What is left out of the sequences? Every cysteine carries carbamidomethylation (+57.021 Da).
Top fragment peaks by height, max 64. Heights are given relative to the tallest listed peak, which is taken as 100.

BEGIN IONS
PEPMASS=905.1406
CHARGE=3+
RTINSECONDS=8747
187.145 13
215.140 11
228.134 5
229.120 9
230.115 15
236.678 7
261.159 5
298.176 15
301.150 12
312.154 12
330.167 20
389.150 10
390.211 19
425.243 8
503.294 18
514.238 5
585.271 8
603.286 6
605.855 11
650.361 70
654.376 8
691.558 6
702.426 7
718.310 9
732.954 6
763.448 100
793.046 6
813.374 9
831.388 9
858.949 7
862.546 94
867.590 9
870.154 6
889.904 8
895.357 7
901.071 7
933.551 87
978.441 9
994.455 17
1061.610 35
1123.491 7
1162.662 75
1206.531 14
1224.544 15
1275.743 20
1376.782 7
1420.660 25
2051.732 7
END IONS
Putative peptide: LDTLCDLYETLTITQAVIFLNTR
Certainty: 50%
Could also be: LDTLCDLYETLTITQAVIFINTR (confidence 50%)
The sequence fits with Ile and with Leu.
Measured neutral mass: 2712.400 Da
Labelled peaks for the first candidate: internal TL-CO at 187.145, internal TL at 215.140, internal LN at 228.134, b2 at 229.120, internal TQ at 230.115, internal IF at 261.159, internal TQA at 301.150, b3-H2O at 312.154, b3 at 330.167, internal LCD at 389.150, y3 at 390.211, b4-H2O at 425.243, y4 at 503.294, b5-H2O at 585.271, b5 at 603.286, y5 at 650.361, b6 at 718.310, y6 at 763.448, b7-H2O at 813.374, b7 at 831.388, y8 at 933.551, b8 at 994.455, y9 at 1061.610, b9 at 1123.491, y10 at 1162.662, b10-H2O at 1206.531, b10 at 1224.544, y11 at 1275.743, y12 at 1376.782, b12-H2O at 1420.660

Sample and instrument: The origin of the sample is Rattus norvegicus. Digested with trypsin. Source instrument: Q Exactive.